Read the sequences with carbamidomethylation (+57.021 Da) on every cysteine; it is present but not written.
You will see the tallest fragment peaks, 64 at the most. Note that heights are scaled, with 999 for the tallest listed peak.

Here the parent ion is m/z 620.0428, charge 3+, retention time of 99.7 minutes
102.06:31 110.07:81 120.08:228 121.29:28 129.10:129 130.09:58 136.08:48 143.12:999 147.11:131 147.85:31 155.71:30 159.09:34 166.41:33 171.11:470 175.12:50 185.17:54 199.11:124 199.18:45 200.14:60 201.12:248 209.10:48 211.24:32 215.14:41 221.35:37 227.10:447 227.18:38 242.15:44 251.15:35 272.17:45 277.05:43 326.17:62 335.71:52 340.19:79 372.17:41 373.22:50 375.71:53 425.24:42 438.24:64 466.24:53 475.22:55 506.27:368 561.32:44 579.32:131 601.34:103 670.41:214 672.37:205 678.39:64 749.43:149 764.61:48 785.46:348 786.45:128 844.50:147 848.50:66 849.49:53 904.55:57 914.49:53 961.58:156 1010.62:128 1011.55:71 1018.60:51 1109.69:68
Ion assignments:
147.11 → y1
670.41 → y6
335.71 → y6++
1010.62 → y9
1109.69 → y10
844.50 → y16++
171.11 → b2
242.15 → b3
749.43 → b8
848.50 → b9
961.58 → b10
129.10 → y1-H2O
130.09 → y1-NH3
143.12 → a2
326.17 → int(PEV)
425.24 → int(PEVV)
102.06 → imm. E
110.07 → imm. H
Possible sequences: {"AVASVAHLVILNPEVVVK": "90%"}
Modifications: none
Chemical formula: C86H148N22O23
Theoretical neutral mass: 1857.1088 Da
Precursor mass error: -1.2 ppm
Explained intensity: 44%
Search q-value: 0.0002
Residues the ladder does not order: A1-V2, S4-L8, L11-N12, P13-V17

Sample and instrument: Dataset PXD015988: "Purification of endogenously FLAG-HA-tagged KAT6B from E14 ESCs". Species of origin: Mus musculus. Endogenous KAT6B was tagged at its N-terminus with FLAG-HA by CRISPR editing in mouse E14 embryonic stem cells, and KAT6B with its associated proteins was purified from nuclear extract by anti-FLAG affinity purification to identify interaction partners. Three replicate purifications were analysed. Sample details: strain: E14 embryonic stem cells; material: nuclear extract; genotype: endogenous N-terminal FLAG-HA-tagged Kat6b; treatment: FLAG affinity purification, bait KAT6B; extract: anti-FLAG pull-down eluate, in-gel trypsin digest. Enzymatic digestion was performed using trypsin. Spectra were acquired by HCD fragmentation; the instrument was Orbitrap Fusion Lumos.